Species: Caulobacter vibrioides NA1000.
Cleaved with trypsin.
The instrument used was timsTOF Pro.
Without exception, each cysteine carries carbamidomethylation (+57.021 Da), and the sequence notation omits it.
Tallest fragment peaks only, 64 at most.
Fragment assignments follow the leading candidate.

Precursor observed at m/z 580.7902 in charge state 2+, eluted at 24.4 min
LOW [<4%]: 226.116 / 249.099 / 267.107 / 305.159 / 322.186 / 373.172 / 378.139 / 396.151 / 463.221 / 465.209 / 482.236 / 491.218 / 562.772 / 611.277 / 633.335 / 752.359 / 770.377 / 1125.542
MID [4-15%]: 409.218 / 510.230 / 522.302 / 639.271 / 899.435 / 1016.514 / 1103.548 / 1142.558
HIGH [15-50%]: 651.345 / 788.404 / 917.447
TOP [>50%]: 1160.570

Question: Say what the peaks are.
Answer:
ion	m/z
y2 +FR	322.186
y3 +S	409.218
y4 +I	522.302
y5 +E	651.345
y6 +H	788.404
y7 +E	917.447
y8 +V	1016.514
y9 +S	1103.548
b4	373.172
b5 +H	510.230
b6 +E	639.271
b7 +I	752.359
y2-NH3	305.159
y5-H2O	633.335
y7-H2O	899.435
b3-H2O	226.116
a5	482.236
a6	611.277
p	1160.570
int EH-H2O	249.099
int EH	267.107
int EHE-H2O	378.139
int EHE	396.151

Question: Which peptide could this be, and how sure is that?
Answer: {"GSVEHEISFR": "99%"}

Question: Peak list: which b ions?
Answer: b4, b5, b6 and b7.

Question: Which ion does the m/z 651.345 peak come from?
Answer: The m/z 651.345 peak is y5, meaning the last 5 residues (EISFR), charge 1+.